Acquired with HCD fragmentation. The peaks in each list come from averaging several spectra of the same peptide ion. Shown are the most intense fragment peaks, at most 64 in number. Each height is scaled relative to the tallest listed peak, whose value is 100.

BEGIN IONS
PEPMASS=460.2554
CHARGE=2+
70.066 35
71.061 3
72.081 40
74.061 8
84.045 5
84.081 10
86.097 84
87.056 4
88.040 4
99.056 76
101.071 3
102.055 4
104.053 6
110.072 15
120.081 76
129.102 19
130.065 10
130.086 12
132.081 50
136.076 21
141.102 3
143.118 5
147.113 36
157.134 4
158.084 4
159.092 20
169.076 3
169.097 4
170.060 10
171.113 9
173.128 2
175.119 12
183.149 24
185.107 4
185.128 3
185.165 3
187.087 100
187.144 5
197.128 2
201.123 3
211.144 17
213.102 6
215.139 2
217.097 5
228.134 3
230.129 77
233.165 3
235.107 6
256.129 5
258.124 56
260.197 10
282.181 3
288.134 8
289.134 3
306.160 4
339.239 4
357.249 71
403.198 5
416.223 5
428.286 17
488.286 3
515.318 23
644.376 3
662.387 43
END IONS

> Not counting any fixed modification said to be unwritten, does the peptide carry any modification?
Modifications to report: none.

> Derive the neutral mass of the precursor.
(m/z − 1.00728) × 2 = 918.496 Da.

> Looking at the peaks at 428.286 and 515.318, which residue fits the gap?
Between the peaks lies a gap of 87.032, matching serine (S), for which the residue mass is 87.032.

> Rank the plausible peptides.
AWFSAPIK - high

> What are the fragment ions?
70.066 [Imm-P], 84.081 [Imm-K-NH3], 86.097 [Imm-L/I], 120.081 [Imm-F], 129.102 [y1-H2O], 130.086 [y1-NH3], 141.102 [internal AP-CO], 147.113 [y1], 159.092 [Imm-W], 169.097 [internal AP], 183.149 [internal PI-CO], 211.144 [internal PI], 217.097 [internal FS-H2O], 230.129 [a2], 235.107 [internal FS], 256.129 [internal SAP], 258.124 [b2], 260.197 [y2], 282.181 [internal API], 339.239 [y3-H2O], 357.249 [y3], 403.198 [internal FSAP], 416.223 [y7-NH3²⁺], 428.286 [y4], 515.318 [y5], 644.376 [y6-H2O], 662.387 [y6]

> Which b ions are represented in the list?
b2.

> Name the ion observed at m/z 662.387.
The ion y6 accounts for m/z 662.387: the last 6 residues (FSAPIK), charge 1+.